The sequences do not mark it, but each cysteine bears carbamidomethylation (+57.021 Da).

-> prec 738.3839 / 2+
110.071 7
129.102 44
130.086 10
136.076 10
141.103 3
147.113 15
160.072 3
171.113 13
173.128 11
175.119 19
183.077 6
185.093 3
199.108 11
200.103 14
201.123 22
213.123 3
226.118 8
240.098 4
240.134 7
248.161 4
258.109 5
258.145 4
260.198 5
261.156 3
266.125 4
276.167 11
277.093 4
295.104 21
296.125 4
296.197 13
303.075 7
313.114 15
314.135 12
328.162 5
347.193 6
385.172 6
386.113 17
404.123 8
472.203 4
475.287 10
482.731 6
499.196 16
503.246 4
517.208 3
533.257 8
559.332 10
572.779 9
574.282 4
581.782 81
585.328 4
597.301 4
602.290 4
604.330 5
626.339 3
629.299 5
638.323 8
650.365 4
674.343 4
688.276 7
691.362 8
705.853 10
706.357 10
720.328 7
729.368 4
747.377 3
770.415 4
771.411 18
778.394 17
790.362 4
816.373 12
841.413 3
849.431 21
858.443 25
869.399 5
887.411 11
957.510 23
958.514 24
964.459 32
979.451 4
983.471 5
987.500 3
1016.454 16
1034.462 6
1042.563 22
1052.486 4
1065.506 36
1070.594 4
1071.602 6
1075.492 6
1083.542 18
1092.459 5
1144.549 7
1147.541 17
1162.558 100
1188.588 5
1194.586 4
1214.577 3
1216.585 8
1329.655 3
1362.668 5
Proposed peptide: LSIPTDASSEKAEK - 0.99
Modified residues: none
Molecular formula: C62H106N16O25
Precursor mass error: +1.2 ppm
Bond coverage: 12 of 13
From protein: Microtubule-associated protein 2 (MAP2, P11137)
Residues: 1004-1017
Measured neutral mass: 1474.753 Da
Order taken from the database: A12-E13
Ions assigned:
mz,ion
147.113,y1
347.193,y3
475.287,y4
604.330,y5
691.362,y6
778.394,y7
849.431,y8
964.459,y9
482.731,y9^2
1065.506,y10
533.257,y10^2
1162.558,y11
581.782,y11^2
638.323,y12^2
1362.668,y13
201.123,b2
1329.655,b13
129.102,y1-H2O
130.086,y1-NH3
258.145,y2-H2O
1144.549,y11-H2O
572.779,y11-H2O^2
296.197,b3-H2O
983.471,b10-H2O
173.128,a2
171.113,PT-CO internal
199.108,PT internal
296.125,PTD-H2O internal
314.135,PTD internal
385.172,PTDA internal
472.203,PTDAS internal

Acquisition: Sample origin: Homo sapiens. Sample conditions: clinical group: histologically normal; time: adult; material: frontal cortex; extract: basic reversed-phase peptide fractionation; method: basic reversed-phase fractionation, LTQ Orbitrap Elite; fraction: 09. MS/MS fragmentation: HCD.